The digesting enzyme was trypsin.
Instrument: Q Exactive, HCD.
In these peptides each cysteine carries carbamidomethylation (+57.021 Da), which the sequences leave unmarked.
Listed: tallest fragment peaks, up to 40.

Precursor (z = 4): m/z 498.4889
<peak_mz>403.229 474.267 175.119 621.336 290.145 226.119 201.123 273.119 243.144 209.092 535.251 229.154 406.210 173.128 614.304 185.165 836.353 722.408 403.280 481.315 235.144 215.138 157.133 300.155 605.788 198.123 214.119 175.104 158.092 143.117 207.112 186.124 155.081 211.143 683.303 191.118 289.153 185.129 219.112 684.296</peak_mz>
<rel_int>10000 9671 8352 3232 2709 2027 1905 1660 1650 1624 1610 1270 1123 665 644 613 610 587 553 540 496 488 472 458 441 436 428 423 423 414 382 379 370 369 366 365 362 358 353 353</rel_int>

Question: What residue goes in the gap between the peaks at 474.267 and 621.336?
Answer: Subtraction gives 147.069, which matches the residue mass of phenylalanine (F) (147.068).

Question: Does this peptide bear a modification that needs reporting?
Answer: None.

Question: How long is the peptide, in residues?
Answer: Its length is 16 residues.

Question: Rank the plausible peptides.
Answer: NKYEFDKDLGCFALDR
ID confidence: 0.99

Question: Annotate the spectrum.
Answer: 157.133 [AL-CO internal] | 158.092 [y1-NH3] | 175.119 [y1] | 185.129 [AL internal] | 191.118 [FA-CO internal] | 219.112 [FA internal] | 226.119 [b2-NH3] | 243.144 [b2] | 273.119 [y2-NH3] | 290.145 [y2] | 300.155 [ALD internal] | 403.229 [y3] | 406.210 [b3] | 474.267 [y4] | 535.251 [b4] | 605.788 [b10^2] | 621.336 [y5]

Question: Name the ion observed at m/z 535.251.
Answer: You are looking at b4 at m/z 535.251, which corresponds to the first 4 residues (NKYE), charge 1+.